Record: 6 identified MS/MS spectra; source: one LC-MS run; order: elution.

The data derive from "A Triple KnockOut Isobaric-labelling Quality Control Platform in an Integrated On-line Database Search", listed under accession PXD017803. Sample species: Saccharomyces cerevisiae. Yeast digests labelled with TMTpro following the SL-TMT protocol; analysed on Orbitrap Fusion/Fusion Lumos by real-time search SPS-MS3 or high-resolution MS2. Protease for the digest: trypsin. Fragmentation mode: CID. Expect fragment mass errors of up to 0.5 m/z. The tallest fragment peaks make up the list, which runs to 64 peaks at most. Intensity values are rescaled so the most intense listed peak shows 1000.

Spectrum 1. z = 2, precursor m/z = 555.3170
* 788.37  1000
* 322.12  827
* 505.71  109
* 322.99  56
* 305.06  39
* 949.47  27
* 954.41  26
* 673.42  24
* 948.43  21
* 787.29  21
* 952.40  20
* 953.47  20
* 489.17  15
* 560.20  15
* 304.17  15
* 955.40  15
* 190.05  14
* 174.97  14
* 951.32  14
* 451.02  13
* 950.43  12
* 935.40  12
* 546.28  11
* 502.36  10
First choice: (+304.21)-PSAIDFR
Estimated probability: 0.99
Elemental formula: C43[13C]7H80N13[15N]O14
Bonds covered: 5 of 6
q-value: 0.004
Taxon: Saccharomyces cerevisiae
Fragment ions: {"788.37": "b5", "322.12": "y2", "305.06": "y2-NH3", "673.42": "b4", "489.17": "b2", "560.20": "b3", "174.97": "y1", "935.40": "b6"}

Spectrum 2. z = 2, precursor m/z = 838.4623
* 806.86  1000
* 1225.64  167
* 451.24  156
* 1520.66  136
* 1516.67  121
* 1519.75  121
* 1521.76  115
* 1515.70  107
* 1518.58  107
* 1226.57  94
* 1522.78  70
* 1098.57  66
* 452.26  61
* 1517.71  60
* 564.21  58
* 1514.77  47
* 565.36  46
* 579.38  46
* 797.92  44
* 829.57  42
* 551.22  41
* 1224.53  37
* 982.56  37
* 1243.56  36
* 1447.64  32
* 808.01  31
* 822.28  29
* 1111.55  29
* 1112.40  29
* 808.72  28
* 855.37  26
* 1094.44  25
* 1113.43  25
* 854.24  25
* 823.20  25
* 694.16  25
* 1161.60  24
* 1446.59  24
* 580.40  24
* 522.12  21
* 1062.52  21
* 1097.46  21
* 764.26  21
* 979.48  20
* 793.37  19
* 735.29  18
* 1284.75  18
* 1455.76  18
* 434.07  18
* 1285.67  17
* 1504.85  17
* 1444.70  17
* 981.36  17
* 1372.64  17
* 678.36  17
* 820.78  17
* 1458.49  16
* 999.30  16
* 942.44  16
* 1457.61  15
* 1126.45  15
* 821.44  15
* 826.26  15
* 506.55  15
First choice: (+304.21)-SNGMC(+57.02)GSIIK(+304.21) as its M+1 isotope
Estimated probability: 0.85
Could also be: none of these (0.15)
Elemental formula: C56[13C]14H123N19[15N]2O21S2
Bonds covered: 5 of 9
Taxon: Saccharomyces cerevisiae
Fragment ions: {"451.24": "y1", "452.26": "y1 isotope", "564.21": "y2", "1224.53": "b9", "1111.55": "b8", "854.24": "b5", "694.16": "b4", "764.26": "y4"}

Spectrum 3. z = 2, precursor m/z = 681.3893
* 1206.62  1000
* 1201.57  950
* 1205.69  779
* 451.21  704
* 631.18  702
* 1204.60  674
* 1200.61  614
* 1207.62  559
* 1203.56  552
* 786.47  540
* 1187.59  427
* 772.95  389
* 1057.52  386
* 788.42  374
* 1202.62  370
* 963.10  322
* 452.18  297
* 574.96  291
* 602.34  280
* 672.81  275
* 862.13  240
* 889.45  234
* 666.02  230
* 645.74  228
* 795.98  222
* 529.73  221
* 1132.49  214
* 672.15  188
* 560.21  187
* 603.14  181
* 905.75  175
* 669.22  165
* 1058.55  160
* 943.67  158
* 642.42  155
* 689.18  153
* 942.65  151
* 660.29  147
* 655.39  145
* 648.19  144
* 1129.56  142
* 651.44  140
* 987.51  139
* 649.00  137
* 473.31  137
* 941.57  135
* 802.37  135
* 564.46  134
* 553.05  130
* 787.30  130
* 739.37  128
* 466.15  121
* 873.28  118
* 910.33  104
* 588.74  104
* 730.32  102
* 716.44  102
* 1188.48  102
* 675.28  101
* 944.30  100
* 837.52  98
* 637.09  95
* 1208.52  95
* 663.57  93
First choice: (+304.21)-PASILSNAER
Estimated probability: 0.90
Elemental formula: C51[13C]7H100N17[15N]O19
Bonds covered: 6 of 9
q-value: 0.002
Taxon: Saccharomyces cerevisiae
Fragment ions: {"786.47": "b5", "1187.59": "b9", "889.45": "y8", "560.21": "b3", "689.18": "y6", "655.39": "b4-H2O", "987.51": "b7", "473.31": "b2", "802.37": "y7", "787.30": "b5 isotope", "1188.48": "b9 isotope"}

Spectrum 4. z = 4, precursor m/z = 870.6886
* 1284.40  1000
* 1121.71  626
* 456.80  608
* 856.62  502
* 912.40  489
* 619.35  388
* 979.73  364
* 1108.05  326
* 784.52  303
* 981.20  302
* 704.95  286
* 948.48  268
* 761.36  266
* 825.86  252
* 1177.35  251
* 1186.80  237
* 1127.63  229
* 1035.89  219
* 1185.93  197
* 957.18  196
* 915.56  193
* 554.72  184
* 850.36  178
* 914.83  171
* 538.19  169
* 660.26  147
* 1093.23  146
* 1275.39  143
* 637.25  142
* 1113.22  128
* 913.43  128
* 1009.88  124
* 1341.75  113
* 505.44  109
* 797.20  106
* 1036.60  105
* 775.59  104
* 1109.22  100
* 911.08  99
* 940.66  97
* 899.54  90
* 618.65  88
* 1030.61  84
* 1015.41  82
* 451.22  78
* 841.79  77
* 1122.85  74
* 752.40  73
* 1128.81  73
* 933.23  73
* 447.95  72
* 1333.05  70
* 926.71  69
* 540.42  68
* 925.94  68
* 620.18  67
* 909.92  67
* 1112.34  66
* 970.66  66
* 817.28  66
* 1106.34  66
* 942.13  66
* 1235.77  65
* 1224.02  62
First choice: (+304.21)-LIEHDPVEGNLEFDSTNHPDYDVSK(+304.21) as its M+1 isotope
Estimated probability: 0.99
Elemental formula: C139[13C]14H232N38[15N]2O52
Bonds covered: 20 of 24
Taxon: Saccharomyces cerevisiae
Fragment ions: {"1284.40": "y20++", "1121.71": "y17++", "456.80": "b5++", "856.62": "y20+++", "912.40": "b5", "619.35": "b8++", "979.73": "y14++", "1108.05": "b17++", "981.20": "b23+++", "704.95": "b10++", "761.36": "b11++", "825.86": "b12++", "1127.63": "y7", "1035.89": "y15++", "1185.93": "y18++", "957.18": "b14++", "915.56": "y5", "554.72": "b7++", "914.83": "y13++", "538.19": "y2", "660.26": "b3", "1093.23": "y16++", "637.25": "y3", "913.43": "b5 isotope", "1341.75": "y21++", "505.44": "b6++", "940.66": "y22+++", "899.54": "b13++", "1030.61": "y6", "451.22": "y1", "752.40": "y4", "1128.81": "y7 isotope", "909.92": "b21+++", "970.66": "y14-H2O++", "1235.77": "y19++"}

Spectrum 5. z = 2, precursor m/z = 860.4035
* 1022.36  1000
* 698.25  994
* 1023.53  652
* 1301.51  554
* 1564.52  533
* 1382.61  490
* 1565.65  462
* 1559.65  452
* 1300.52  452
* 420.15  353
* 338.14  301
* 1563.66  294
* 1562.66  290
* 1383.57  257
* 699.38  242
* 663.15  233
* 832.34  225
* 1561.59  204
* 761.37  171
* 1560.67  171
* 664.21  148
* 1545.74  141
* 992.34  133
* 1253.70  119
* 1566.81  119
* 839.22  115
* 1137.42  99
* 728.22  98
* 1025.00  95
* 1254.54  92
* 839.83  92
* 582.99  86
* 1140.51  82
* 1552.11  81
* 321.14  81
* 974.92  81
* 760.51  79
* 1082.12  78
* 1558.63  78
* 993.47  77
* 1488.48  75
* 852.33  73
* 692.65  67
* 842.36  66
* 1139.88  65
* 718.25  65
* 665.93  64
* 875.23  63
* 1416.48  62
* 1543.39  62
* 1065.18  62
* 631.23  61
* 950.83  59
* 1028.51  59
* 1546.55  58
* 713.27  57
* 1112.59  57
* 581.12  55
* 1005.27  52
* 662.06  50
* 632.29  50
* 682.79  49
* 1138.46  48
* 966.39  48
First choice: (+304.21)-DYDFFFNEYR
Estimated probability: 0.99
Elemental formula: C75[13C]7H106N17[15N]O23
Bonds covered: 9 of 9
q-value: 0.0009
Taxon: Saccharomyces cerevisiae
Fragment ions: {"1022.36": "y7", "698.25": "b3", "1023.53": "y7 isotope", "1382.61": "b8", "1300.52": "y9", "420.15": "b1", "338.14": "y2", "1383.57": "b8 isotope", "699.38": "b3 isotope", "1545.74": "b9", "992.34": "b5", "1253.70": "b7", "1137.42": "y8", "728.22": "y5", "1254.54": "b7 isotope", "582.99": "b2", "321.14": "y2-NH3", "993.47": "b5 isotope", "875.23": "y6", "1546.55": "b9 isotope", "581.12": "y4", "1005.27": "y7-NH3", "1138.46": "y8 isotope"}

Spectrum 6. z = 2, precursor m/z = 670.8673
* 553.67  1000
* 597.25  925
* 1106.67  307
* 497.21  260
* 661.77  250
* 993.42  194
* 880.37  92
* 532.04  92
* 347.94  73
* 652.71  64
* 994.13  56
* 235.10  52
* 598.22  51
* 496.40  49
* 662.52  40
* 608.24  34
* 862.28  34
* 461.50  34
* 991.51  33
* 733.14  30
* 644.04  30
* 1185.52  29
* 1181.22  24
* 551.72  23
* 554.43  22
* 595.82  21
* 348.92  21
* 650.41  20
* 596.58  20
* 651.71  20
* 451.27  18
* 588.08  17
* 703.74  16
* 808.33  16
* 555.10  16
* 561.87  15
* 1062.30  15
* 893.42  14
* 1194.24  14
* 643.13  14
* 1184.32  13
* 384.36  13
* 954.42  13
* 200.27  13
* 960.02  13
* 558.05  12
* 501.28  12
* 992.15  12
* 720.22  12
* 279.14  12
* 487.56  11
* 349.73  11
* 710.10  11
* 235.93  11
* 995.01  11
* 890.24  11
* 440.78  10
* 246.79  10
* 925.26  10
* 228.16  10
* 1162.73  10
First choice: (+304.21)-ELDAFLLSE
Estimated probability: 0.99
Elemental formula: C54[13C]7H97N12[15N]O20
Bonds covered: 4 of 8
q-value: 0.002
Taxon: Saccharomyces cerevisiae
Fragment ions: {"1106.67": "b7", "661.77": "prec-H2O++", "993.42": "b6", "880.37": "b5", "347.94": "y3", "235.10": "y2", "608.24": "y5", "862.28": "b5-H2O", "733.14": "b4"}